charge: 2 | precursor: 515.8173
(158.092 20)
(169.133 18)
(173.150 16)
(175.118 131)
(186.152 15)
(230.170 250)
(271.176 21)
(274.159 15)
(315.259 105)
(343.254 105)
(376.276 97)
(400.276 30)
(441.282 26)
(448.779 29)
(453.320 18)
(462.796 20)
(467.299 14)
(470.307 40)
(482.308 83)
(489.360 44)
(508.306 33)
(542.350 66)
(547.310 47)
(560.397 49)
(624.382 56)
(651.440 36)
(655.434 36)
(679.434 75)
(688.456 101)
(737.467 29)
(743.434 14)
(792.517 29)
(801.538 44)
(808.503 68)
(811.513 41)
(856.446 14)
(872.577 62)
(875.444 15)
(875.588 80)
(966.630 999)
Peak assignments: y1 = 175.118, b1 = 343.254, b2 = 400.276, b3 = 547.310, b5 = 743.434, y1-NH3 = 158.092, y2-NH3 = 271.176, y4-NH3 = 467.299, y6-CH4SO = 624.382, b5-CH4SO = 679.434, b6-CH4SO = 792.517, a1 = 315.259, tag ion = 230.170
Top candidate: [+229.1629]-LGM[+15.9949]PVLR
Reliability: 0.98
Monoisotopic mass: 1029.6208 Da | Precursor error: -0.7 ppm | Explained intensity: 30% | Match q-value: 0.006 | Precursor neutral mass: 1029.620 Da | Stretches of unproven order: P4-V5

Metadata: The material is from Canis lupus familiaris. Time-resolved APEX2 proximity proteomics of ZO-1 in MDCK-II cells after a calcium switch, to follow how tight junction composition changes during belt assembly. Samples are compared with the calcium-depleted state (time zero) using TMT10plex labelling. Conditions of this sample: strain: MDCK-II. Peptides were generated by digestion with trypsin. Which instrument? Orbitrap Fusion Lumos.